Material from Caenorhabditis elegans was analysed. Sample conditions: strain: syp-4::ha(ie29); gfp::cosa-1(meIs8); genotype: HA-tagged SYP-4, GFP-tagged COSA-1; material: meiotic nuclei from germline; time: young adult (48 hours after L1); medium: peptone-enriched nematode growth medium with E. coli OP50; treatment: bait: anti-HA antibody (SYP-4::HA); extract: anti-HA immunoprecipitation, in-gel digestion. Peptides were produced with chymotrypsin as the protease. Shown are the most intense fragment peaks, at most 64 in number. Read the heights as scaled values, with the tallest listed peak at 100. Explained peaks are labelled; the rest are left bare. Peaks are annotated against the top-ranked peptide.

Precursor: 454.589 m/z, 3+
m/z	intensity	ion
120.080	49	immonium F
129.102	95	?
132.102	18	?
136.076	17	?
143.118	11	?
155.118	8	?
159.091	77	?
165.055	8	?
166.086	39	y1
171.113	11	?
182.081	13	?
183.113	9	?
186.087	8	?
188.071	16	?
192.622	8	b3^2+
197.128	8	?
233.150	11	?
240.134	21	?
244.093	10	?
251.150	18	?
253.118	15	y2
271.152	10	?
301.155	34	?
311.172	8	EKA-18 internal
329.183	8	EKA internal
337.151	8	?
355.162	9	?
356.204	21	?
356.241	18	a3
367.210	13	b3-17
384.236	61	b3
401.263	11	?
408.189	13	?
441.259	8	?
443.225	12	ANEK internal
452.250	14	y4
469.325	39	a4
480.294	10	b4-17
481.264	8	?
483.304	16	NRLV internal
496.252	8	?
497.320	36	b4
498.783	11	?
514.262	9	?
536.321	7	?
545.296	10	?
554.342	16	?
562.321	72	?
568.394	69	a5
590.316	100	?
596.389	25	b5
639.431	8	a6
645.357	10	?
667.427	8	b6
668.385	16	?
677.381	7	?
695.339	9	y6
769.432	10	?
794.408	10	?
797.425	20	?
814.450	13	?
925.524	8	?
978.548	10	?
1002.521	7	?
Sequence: INRLVANEKASF
Match probability: 0.99
Lower-ranked matches: n/a
Explained intensity: 36%; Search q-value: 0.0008; From protein: Small ribosomal subunit protein mS31 (mrps-31, Q09261); Observed mass: 1360.745 Da